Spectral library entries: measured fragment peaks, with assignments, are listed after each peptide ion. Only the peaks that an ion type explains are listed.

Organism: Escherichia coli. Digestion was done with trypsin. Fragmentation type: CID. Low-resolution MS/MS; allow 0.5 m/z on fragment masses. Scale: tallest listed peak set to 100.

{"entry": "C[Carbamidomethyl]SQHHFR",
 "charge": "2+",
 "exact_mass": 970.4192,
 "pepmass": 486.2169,
 "mz": [175.06, 248.13, 322.22, 358.24, 442.18, 459.22, 460.04, 477.08, 513.30, 596.28],
 "intensity": [8, 12, 30, 22, 36, 15, 5, 100, 5, 8],
 "ann": ["y(1)", "b(2)", "y(2)", "b(3)-H2O", "y(3)-NH3", "y(3)", "y(3) isotope", "p-H2O^2", "b(4)", "y(4)"]}
Chance of being right: 99%

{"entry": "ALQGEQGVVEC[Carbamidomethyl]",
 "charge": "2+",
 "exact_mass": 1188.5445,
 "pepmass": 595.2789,
 "mz": [179.05, 290.08, 308.11, 313.14, 389.19, 407.12, 408.16, 499.26, 500.24, 563.36, 564.24, 586.42, 627.34, 691.27, 692.32, 783.40, 784.42, 877.39, 878.45, 882.49, 883.48, 1011.59, 1012.55],
 "intensity": [7, 23, 40, 9, 8, 89, 19, 31, 11, 22, 11, 82, 11, 34, 14, 100, 39, 16, 11, 79, 35, 23, 13],
 "ann": ["y(1)", "y(2)-H2O", "y(2)", "b(3)", "y(3)-H2O", "y(3)", "y(3) isotope", "b(5)", "b(5) isotope", "y(5)", "y(5) isotope", "p-H2O^2", "b(6)", "y(6)", "y(6) isotope", "b(8)", "b(8) isotope", "y(8)", "y(8) isotope", "b(9)", "b(9) isotope", "b(10)", "b(10) isotope"]}
Chance of being right: 99%

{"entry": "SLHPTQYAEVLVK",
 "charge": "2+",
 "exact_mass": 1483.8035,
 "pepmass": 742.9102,
 "mz": [320.18, 338.15, 458.27, 574.38, 634.02, 642.97, 658.41, 664.27, 734.07, 821.46, 827.44, 949.56, 1027.51, 1028.41, 1050.60, 1051.48, 1126.56, 1129.65, 1147.71, 1148.68, 1239.65, 1240.65, 1338.70, 1339.67],
 "intensity": [12, 18, 5, 5, 46, 66, 2, 2, 14, 3, 2, 2, 6, 2, 8, 4, 4, 2, 100, 37, 4, 2, 5, 3],
 "ann": ["b(3)-H2O", "b(3)", "y(4)", "y(10)^2", "y(11)-H2O^2", "y(11)^2", "y(6)", "b(6)", "p-H2O^2", "y(7)", "b(7)", "y(8)", "b(9)", "b(9) isotope", "y(9)", "y(9) isotope", "b(10)", "y(10)-H2O", "y(10)", "y(10) isotope", "b(11)", "b(11) isotope", "b(12)", "b(12) isotope"]}
Chance of being right: 99%

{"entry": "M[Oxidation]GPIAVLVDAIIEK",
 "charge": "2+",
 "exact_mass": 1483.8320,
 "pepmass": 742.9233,
 "mz": [387.19, 389.27, 415.27, 458.23, 486.25, 487.25, 502.28, 557.19, 573.33, 585.30, 586.29, 688.37, 689.36, 698.37, 787.40, 788.48, 797.51, 798.49, 900.58, 901.55, 912.63, 913.45, 983.53, 999.60, 1000.61, 1070.67, 1096.59, 1209.73, 1280.78, 1338.79, 1339.72],
 "intensity": [17, 17, 11, 8, 50, 12, 14, 7, 12, 43, 21, 34, 18, 26, 40, 24, 18, 11, 92, 60, 11, 7, 9, 100, 79, 59, 13, 8, 7, 7, 6],
 "ann": ["a(4)", "y(3)", "b(4)", "a(5)", "b(5)", "b(5) isotope", "y(4)", "a(6)", "y(5)", "b(6)", "b(6) isotope", "y(6)", "y(6) isotope", "b(7)", "y(7)", "y(7) isotope", "b(8)", "b(8) isotope", "y(8)", "y(8) isotope", "b(9)", "b(9) isotope", "b(10)", "y(9)", "y(9) isotope", "y(10)", "b(11)", "b(12)", "y(12)", "b(13)", "b(13) isotope"]}
Chance of being right: 99%